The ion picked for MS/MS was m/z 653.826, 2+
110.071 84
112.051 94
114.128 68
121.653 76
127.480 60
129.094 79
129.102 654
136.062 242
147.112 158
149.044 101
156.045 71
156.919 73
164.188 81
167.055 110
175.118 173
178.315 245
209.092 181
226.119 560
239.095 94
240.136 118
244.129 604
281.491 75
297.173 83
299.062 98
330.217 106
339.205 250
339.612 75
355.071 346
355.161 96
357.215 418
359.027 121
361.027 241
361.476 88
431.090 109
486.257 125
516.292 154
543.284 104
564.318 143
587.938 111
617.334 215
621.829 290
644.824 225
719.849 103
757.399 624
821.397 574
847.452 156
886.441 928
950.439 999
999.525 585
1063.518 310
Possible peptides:
- DKIEGM[Oxidation]TGANVR	near certain
Monoisotopic mass: 1305.6347 Da; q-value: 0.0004; Order not shown by the fragments: D1-K2, G8-V11
Matched peaks: 175.118 is y1; 226.119 is b2-H2O; 244.129 is b2; 339.205 is b3-H2O; 357.215 is b3; 486.257 is b4; 516.292 is y5; 543.284 is b5; 617.334 is y6; 621.829 is precursor-CH4SO^2; 644.824 is precursor-H2O^2; 757.399 is y8-CH4SO; 821.397 is y8; 886.441 is y9-CH4SO; 950.439 is y9; 999.525 is y10-CH4SO; 1063.518 is y10

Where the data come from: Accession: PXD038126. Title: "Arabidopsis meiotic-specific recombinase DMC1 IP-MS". The sample under study is from Arabidopsis thaliana. Recorded for this sample: treatment: anti-FLAG immunoprecipitation. Cleavage enzyme: trypsin. Acquisition details: instrument Orbitrap Fusion Lumos, fragmentation HCD.